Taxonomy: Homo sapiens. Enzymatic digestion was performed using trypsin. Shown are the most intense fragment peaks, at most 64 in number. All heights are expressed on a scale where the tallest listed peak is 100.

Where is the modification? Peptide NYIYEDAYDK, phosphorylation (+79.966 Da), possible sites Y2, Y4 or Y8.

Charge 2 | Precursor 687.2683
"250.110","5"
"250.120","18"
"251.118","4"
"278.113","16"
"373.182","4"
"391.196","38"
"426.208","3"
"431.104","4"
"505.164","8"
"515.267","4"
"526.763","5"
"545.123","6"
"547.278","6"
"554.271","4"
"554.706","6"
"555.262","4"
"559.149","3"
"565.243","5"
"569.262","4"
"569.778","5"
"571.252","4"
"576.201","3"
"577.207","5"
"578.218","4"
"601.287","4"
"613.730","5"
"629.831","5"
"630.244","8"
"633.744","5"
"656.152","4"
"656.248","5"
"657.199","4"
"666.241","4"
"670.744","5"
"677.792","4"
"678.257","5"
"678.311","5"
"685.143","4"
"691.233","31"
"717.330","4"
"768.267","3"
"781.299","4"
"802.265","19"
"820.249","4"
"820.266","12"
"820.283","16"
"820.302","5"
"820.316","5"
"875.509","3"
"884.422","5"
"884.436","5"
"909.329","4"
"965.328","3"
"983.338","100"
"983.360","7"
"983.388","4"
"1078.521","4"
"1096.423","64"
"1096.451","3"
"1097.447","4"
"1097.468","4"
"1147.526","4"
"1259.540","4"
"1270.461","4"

Modified at Y8: NYIYEDAY[+79.9663]DK. The modification must be on Y8, not on Y4, to fit y3 at 505.164, y5 at 691.233 and y6 at 820.283. Agreement with b3 at 391.196, y7 at 983.338 and y8 at 1096.423 is found for Y8 but not for Y2.

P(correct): 0.99
Ion assignments:
505.16  y3
576.20  y4
691.23  y5
820.28  y6
983.34  y7
1096.42  y8
630.24  y9^2+
278.11  b2
391.20  b3
802.27  y6-H2O
965.33  y7-H2O
373.18  b3-H2O
781.30  b6-NH3
250.12  a2
678.26  prec-H2O^2+
545.12  internal DAY[+79.9663]D
569.26  internal YIYE